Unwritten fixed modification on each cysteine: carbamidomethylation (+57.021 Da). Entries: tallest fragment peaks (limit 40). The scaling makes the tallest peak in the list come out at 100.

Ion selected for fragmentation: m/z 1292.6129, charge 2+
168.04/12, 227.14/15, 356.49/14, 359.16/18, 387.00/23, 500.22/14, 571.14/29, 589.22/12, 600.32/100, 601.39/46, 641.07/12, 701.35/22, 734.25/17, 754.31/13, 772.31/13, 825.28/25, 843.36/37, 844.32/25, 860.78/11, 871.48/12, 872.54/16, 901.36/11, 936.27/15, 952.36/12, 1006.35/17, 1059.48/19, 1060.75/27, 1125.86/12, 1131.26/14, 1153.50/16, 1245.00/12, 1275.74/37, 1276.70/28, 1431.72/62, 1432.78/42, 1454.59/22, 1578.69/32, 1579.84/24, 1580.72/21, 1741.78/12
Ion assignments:
mz,ion
600.32,y5
701.35,y6
871.48,y8
1059.48,y10
1275.74,y12
1431.72,y14
1578.69,y15
1741.78,y16
772.31,b6
843.36,b7
1006.35,b8
1153.50,b9
641.07,b5-H2O
754.31,b6-H2O
825.28,b7-H2O
601.39,y5 isotope
844.32,b7 isotope
1276.70,y12 isotope
1432.78,y14 isotope
1579.84,y15 isotope
Candidates:
#1 (ac)-ETPECLAYFGVSESTGLTPEQVK (25%)
Measured neutral mass: 2583.211 Da

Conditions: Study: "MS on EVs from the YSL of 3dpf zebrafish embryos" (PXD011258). Origin (species): Danio rerio. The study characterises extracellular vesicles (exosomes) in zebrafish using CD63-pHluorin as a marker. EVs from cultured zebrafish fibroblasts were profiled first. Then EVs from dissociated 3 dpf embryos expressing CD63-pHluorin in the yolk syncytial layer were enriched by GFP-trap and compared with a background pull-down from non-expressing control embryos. Sample conditions: material: extracellular vesicles. The enzyme used for digestion was trypsin. Peptides were fragmented with HCD and the spectra were recorded on LTQ Orbitrap. Fragments were measured at unit resolution, so match them within 0.5 m/z.